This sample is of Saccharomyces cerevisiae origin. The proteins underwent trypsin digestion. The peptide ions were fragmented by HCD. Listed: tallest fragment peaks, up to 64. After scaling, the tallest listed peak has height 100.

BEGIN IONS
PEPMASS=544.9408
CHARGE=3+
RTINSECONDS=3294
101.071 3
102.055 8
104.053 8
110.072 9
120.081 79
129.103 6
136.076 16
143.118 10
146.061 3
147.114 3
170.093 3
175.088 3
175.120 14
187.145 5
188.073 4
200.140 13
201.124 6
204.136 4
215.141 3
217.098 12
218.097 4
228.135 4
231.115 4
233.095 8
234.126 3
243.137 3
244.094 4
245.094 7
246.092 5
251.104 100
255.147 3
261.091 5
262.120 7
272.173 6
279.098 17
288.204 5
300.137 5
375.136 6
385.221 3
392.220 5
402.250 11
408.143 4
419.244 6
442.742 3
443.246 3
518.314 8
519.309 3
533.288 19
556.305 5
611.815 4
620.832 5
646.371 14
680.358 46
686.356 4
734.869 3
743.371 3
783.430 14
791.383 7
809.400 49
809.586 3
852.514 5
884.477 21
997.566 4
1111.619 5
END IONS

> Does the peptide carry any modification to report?
None.

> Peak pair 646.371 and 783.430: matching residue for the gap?
A gap of 137.059 fits histidine (H), residue mass 137.059.

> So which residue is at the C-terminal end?
Arginine, symbol R.

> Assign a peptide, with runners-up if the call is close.
FNMENITHQVFPR [very strong, 99%]

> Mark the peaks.
175.120 y1+ +R | 272.173 y2+ +P | 419.244 y3+ +F | 518.314 y4+ +V | 646.371 y5+ +Q | 783.430 y6+ +H | 392.220 y6++ | 884.477 y7+ +T | 442.742 y7++ | 997.566 y8+ +I | 1111.619 y9+ +N | 556.305 y9++ | 620.832 y10++ +E | 686.356 y11++ +M | 743.371 y12++ +N | 262.120 b2+ +FN | 255.147 y2-NH3+ | 611.815 y10-H2O++ | 734.869 y12-NH3++ | 245.094 b2-NH3+ | 234.126 a2+ | 375.136 int. NME | 101.071 imm Q | 102.055 imm E | 104.053 imm M | 110.072 imm H | 120.081 imm F | 443.246 y7++ isotope
Probably mixed in: DYEFMNIR, 2+, precursor 544.25. Ions: 279.098 b2+ | 288.204 y2+ | 402.250 y3+ | 408.143 b3+ | 533.288 y4+ | 680.358 y5+ | 809.400 y6+